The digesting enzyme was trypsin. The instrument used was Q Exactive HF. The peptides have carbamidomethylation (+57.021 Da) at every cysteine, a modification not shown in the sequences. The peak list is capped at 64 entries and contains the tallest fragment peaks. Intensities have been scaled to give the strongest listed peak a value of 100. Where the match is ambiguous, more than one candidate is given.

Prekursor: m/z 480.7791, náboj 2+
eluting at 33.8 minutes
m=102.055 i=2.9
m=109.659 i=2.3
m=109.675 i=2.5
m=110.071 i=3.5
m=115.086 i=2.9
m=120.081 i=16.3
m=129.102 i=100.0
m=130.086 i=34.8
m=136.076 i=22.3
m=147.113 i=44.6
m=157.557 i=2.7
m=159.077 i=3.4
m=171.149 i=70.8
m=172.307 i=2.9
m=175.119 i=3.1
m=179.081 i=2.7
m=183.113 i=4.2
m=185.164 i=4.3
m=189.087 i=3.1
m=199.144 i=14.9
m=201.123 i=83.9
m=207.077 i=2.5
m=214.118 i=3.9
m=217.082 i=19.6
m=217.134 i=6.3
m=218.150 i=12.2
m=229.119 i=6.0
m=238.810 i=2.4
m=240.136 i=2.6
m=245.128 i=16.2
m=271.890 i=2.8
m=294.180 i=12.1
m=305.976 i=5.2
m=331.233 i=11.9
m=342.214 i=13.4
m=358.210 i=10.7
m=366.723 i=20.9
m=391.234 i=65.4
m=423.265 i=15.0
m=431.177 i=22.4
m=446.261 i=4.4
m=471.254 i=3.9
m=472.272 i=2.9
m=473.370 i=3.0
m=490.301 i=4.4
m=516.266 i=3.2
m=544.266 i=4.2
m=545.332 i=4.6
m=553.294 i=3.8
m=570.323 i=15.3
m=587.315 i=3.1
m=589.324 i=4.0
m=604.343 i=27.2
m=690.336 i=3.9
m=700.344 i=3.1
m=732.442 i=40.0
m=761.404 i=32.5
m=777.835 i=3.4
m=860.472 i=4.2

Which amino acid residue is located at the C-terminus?
That is lysine (K).

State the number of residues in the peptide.
It has 8 residues.

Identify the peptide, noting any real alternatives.
DIKNVPFK
Estimated confidence: 0.99

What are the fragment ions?
147.113	y1
294.180	y2
391.234	y3
490.301	y4
604.343	y5
732.442	y6
366.723	y6^2
423.265	y7^2
229.119	b2
471.254	b4
570.323	b5
129.102	y1-H2O
130.086	y1-NH3
587.315	y5-NH3
358.210	y6-NH3^2
553.294	b5-NH3
201.123	a2
214.118	internal NV
217.134	internal PF-CO
245.128	internal PF
342.214	internal KNV
120.081	immonium F

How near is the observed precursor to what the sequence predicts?
The deviation from the calculated m/z of 480.7793 is -0.4 ppm.

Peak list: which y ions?
y1, y2, y3, y4, y5, y6 and y7.